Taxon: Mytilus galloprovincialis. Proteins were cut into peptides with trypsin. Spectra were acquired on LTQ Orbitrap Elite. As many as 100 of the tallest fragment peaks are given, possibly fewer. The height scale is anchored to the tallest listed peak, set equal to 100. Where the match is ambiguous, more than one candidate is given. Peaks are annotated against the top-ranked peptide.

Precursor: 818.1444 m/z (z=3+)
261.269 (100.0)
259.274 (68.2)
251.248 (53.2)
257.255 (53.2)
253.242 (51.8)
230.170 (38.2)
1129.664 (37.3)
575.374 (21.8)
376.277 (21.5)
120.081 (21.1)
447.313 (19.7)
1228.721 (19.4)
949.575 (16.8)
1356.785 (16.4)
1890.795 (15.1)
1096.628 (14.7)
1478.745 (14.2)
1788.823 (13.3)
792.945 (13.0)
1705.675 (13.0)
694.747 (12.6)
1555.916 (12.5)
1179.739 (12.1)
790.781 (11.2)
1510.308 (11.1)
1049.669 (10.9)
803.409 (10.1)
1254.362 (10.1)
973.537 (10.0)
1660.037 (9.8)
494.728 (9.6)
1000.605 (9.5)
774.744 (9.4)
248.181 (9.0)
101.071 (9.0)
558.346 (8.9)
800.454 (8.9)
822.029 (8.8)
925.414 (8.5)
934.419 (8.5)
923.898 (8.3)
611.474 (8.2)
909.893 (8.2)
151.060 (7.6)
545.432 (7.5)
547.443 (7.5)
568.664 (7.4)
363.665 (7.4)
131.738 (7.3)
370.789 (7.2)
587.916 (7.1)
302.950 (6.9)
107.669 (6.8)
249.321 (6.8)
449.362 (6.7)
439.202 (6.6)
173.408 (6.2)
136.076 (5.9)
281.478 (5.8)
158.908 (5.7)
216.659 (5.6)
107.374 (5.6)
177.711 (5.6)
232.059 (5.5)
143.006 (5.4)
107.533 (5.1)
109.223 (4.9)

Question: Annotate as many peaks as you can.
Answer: 376.277 = y1 | 447.313 = y2 | 575.374 = y3 | 949.575 = y6 | 1096.628 = y7 | 1000.605 = b5 | 1129.664 = b6 | 1228.721 = b7 | 1356.785 = b8 | 558.346 = y3-NH3 | 101.071 = imm Q | 120.081 = imm F | 230.170 = cleaved tag

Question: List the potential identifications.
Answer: [TMT6plex]-EK[TMT6plex]GNIEVQFFNIQAK[TMT6plex]
Confidence: 0.99
Next best: -

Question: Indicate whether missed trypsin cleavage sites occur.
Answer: 1, after K2.

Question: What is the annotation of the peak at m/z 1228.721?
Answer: m/z 1228.721, ion b7, the first 7 residues (EKGNIEV), charge 1+.